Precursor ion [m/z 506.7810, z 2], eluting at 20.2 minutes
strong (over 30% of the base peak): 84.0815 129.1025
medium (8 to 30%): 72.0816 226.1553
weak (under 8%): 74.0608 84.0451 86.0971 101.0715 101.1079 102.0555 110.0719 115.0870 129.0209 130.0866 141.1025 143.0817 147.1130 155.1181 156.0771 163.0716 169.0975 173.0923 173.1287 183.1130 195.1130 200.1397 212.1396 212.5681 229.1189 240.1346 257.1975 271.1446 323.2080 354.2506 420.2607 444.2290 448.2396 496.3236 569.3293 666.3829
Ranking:
* KM[Oxidation]APPPKEV (confidence 85%)
Modifications: oxidation on M2 | Calculated monoisotopic mass: 1011.5423 Da | Bond coverage: 4 of 8 | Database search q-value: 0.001 | Precursor neutral mass: 1011.547 Da
Explained peaks:
84.0815 → immonium K-NH3
72.0816 → immonium V
229.1189 → y2-H2O+
84.0451 → immonium E-H2O
666.3829 → y6+
101.1079 → a1+
212.1396 → b2-CH4SO+
444.2290 → b4+
102.0555 → immonium E
271.1446 → b5++
569.3293 → y5+
448.2396 → b8++

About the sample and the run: The sample is from Homo sapiens. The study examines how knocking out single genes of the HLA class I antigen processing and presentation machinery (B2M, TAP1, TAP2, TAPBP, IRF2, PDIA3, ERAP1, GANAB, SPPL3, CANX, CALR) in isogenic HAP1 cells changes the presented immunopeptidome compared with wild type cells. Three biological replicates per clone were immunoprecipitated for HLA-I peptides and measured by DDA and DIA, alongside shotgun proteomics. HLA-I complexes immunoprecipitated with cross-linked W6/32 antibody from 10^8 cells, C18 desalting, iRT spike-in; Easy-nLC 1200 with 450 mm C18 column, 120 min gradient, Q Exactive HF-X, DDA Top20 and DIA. Recorded for this sample: strain: HAP1; material: cultured cells; extract: HLA class I immunopeptides (W6/32 immunoprecipitation). The peptides were measured without protease digestion. Peptides were fragmented with HCD.